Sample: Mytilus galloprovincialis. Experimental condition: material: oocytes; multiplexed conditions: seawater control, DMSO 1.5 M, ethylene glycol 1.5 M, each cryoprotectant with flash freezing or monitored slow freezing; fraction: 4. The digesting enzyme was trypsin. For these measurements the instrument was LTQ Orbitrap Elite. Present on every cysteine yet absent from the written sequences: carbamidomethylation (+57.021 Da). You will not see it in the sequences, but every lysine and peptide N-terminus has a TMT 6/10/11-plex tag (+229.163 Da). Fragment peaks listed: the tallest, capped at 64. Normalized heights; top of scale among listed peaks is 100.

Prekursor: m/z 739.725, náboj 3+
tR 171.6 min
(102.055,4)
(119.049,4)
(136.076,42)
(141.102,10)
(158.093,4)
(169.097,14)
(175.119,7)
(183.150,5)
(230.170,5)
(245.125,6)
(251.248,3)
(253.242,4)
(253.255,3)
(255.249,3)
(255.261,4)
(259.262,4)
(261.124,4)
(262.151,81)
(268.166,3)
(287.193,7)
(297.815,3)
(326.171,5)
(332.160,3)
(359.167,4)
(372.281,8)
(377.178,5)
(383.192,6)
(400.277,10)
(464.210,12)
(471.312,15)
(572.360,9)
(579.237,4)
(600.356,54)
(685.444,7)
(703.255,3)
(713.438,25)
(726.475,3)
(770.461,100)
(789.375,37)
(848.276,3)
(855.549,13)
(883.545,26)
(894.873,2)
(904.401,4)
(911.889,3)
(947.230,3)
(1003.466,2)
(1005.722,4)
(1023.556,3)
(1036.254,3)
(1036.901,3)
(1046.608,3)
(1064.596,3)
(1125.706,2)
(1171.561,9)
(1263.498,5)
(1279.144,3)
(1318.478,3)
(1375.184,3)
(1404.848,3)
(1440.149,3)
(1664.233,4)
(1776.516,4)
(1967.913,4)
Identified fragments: y1 at 175.12 | y2 at 262.15 | y3 at 377.18 | y4 at 464.21 | y5 at 579.24 | y7 at 789.38 | y8 at 904.40 | y9 at 1003.47 | y11 at 1171.56 | b1 at 287.19 | b2 at 400.28 | b3 at 471.31 | b4 at 600.36 | b5 at 713.44 | b6 at 770.46 | b7 at 883.55 | b8 at 1046.61 | y1-17 at 158.09 | y2-17 at 245.13 | y3-18 at 359.17 | a2 at 372.28 | a4 at 572.36 | a5 at 685.44 | a7 at 855.55 | int(PA-28) at 141.10 | int(PA) at 169.10 | int(YP) at 261.12 | int(PAV) at 268.17 | int(DPL) at 326.17 | int(YPA) at 332.16 | int(PAVD) at 383.19 | immonium E at 102.06 | immonium Y at 136.08 | whole tag at 230.17
Sequences that fit:
1) GIAELGIYPAVDPLDSN[Deamidated]SR 99%
Molecular formula: C95[13C]4H158N23[15N]O33
Share of listed intensity explained: 85%
Bonds covered: 16 of 18
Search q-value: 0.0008
Neutral mass: 2216.153 Da
Order not shown by the fragments: P9-A10, P13-L14